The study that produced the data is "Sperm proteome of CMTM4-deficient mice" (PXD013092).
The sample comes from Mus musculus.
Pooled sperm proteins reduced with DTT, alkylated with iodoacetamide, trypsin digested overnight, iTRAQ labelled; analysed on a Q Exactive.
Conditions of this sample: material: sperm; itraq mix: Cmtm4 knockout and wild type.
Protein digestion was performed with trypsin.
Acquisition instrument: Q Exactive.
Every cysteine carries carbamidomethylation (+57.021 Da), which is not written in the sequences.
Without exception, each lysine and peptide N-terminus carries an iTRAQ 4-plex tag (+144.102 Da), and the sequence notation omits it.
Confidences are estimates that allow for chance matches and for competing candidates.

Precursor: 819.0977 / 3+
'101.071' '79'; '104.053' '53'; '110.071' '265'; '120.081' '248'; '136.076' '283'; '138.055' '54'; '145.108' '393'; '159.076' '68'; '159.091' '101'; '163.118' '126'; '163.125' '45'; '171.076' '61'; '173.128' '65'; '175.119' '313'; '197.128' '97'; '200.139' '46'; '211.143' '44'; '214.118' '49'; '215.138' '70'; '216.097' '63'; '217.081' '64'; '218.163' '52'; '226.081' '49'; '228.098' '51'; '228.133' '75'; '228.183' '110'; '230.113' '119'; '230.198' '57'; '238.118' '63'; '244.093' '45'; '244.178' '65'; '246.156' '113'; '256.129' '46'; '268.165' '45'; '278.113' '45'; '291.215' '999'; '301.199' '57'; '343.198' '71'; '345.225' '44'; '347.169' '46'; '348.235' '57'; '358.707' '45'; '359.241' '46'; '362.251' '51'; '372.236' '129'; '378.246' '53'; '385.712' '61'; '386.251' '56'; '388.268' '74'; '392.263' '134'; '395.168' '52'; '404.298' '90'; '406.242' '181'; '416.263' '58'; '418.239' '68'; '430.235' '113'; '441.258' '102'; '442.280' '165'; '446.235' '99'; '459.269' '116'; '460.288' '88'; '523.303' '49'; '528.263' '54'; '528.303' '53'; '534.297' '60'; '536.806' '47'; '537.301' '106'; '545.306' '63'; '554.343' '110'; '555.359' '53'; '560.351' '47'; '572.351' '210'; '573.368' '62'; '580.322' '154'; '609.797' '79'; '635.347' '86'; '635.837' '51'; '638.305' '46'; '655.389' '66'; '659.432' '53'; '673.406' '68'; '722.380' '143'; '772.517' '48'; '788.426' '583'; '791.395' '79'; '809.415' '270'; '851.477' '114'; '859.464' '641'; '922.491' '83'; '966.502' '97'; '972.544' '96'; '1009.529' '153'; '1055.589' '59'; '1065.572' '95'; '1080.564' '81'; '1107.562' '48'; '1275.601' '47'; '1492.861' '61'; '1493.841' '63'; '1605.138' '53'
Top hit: VQSLTDALTQSSASLSSTQDK (very high)
Elemental formula: C96[13C]6H175N27[15N]2O40 | Mass error: +0.8 ppm | Backbone bonds with an ion: 17 of 20 | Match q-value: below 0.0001 | From protein: Rootletin (Crocc, Q8CJ40) | Organism: Mus musculus | Order taken from the database: T9-S12
Ion assignments: 291.215 = y1; 859.464 = b7; 788.426 = b6; 145.108 = intact tag; 809.415 = y6; 572.351 = b4; 406.242 = y2; 1009.529 = y8; 722.380 = y5; 372.236 = b2; 230.113 = int TQ; 459.269 = b3; 554.343 = b4-18; 441.258 = b3-18; 197.128 = int LT-18; 972.544 = b8; 635.347 = y4; 922.491 = y7; 1080.564 = y9; 791.395 = y6-18; 101.071 = Imm-Q; 343.198 = int LTQ; 215.138 = int LT; 159.076 = int SA; 673.406 = b5; 655.389 = b5-18; 244.178 = b1; 217.081 = int TD; 216.097 = int QS; 534.297 = y3; 1055.589 = b9-18; 244.093 = int QD